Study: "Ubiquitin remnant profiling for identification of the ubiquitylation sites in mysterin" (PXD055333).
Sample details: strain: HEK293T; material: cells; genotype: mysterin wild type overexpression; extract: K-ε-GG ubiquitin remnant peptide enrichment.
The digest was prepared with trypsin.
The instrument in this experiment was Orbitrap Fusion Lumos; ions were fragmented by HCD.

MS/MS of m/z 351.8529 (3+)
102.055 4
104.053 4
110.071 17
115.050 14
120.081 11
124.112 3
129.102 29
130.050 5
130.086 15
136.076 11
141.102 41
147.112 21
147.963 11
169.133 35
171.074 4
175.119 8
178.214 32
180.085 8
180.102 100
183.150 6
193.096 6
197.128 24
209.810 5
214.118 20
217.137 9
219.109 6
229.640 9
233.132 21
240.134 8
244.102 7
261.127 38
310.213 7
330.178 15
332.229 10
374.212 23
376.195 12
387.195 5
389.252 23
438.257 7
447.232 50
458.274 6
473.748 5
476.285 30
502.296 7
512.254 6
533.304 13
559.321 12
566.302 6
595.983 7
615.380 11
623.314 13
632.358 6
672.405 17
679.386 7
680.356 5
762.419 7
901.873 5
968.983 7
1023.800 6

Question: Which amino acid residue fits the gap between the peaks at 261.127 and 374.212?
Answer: A gap of 113.085 fits leucine or isoleucine (L/I), residue mass 113.084.

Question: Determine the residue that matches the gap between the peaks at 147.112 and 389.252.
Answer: With a residue mass of 242.138, lysine (K) with a diglycine remnant of ubiquitin matches the gap of 242.140.

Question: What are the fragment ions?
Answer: 147.112 y1 +K; 389.252 y2 +K[GG]; 533.304 y4 +SG; 261.127 b2 +LM[Oxidation]; 374.212 b3 +L; 129.102 y1-H2O; 130.086 y1-NH3; 197.128 b2-CH4SO; 310.213 b3-CH4SO; 233.132 a2; 104.053 imm M

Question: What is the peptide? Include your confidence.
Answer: LM[Oxidation]LM[Oxidation]SGK[GG]K [95%]

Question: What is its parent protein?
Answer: E3 ubiquitin-protein ligase RNF213 (RNF213, Q63HN8), residues 1592 to 1599.

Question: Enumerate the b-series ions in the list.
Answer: b2 and b3.

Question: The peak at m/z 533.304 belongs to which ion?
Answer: m/z 533.304 is identified as y4, representing the last 4 residues (SGKK), charge 1+.

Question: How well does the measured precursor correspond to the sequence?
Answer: Error in ppm: +1.0 (calculated m/z 351.8526).